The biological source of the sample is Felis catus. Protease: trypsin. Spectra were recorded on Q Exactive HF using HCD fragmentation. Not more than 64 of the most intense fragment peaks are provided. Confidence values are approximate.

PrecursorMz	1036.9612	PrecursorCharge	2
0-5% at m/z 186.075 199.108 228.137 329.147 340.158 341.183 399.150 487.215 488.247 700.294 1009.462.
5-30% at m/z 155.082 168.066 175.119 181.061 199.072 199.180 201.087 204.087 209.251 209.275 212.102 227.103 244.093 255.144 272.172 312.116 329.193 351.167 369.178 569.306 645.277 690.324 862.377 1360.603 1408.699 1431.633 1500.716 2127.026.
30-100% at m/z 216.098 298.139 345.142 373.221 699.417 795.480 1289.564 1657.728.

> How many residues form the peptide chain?
20 residues in total.

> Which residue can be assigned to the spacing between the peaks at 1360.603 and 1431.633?
Between the peaks lies a gap of 71.030, matching alanine (A), for which the residue mass is 71.037.

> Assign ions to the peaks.
155.08 (internal PG); 175.12 (y1); 199.07 (b2-NH3); 199.11 (internal TP); 201.09 (internal EA); 216.10 (b2); 227.10 (internal PE); 255.14 (y2-NH3); 272.17 (y2); 298.14 (internal EAP); 329.15 (internal QEA); 345.14 (b3); 369.18 (internal APEA); 373.22 (y3); 399.15 (b4-NH3); 488.25 (y4); 645.28 (y12(2+)); 690.32 (y6); 862.38 (y8); 1289.56 (y12); 1360.60 (y13); 1431.63 (y14); 1657.73 (y16)

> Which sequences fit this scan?
1. SQEAPEAAPGC(+57.02)IGDMADTPR (confidence 0.99)

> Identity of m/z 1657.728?
Peak at m/z 1657.728, assigned y16: the last 16 residues (PEAAPGCIGDMADTPR), charge 1+.

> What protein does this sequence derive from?
Septin-type G domain-containing protein (SEPTIN9, A0ABI8A1R4), residues 306 to 325.